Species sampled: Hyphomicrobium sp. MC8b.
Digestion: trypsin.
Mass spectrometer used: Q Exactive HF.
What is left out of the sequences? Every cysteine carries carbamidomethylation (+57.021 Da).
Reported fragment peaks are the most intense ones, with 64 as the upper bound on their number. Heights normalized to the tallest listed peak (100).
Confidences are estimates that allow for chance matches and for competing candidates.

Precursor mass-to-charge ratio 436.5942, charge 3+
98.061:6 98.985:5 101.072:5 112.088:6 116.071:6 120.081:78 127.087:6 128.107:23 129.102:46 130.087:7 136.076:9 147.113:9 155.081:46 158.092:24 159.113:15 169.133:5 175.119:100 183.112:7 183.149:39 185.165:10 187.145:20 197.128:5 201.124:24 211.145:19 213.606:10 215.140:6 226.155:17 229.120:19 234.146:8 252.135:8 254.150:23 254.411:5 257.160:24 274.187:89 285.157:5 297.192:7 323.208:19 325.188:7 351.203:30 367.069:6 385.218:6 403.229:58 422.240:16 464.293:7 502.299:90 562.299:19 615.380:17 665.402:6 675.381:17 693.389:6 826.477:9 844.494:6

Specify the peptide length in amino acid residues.
Its length is 13 residues.

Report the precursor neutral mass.
Result 1306.761 Da; calc: (m/z − 1.00728) × 3.

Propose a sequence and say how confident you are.
LPPGVAGTIVEVR
How sure: firm

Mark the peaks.
imm(R-NH3) = 112.088 | int(PG-CO) = 127.087 | int(PG) = 155.081 | y1-NH3 = 158.092 | y1 = 175.119 | a2 = 183.149 | int(TI-CO) = 187.145 | int(TI-H2O) = 197.128 | int(VE-CO) = 201.124 | b2 = 211.145 | int(TI) = 215.140 | int(VE) = 229.120 | int(PPG) = 252.135 | int(PGV) = 254.150 | y2-NH3 = 257.160 | y2 = 274.187 | int(GVAG) = 285.157 | int(PGVA) = 325.188 | int(PPGV) = 351.203 | y3-H2O = 385.218 | y3 = 403.229 | int(PPGVA) = 422.240 | b5 = 464.293 | y4 = 502.299 | y5 = 615.380 | a8 = 665.402 | b8-H2O = 675.381 | b8 = 693.389 | y8-H2O = 826.477 | y8 = 844.494

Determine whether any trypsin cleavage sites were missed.
None.

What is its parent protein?
DNA-directed RNA polymerase subunit beta (rpoB, N0BCF3, Hyphomicrobium denitrificans), residues 928 to 940.

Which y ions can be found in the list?
y1, y2, y3, y4, y5 and y8.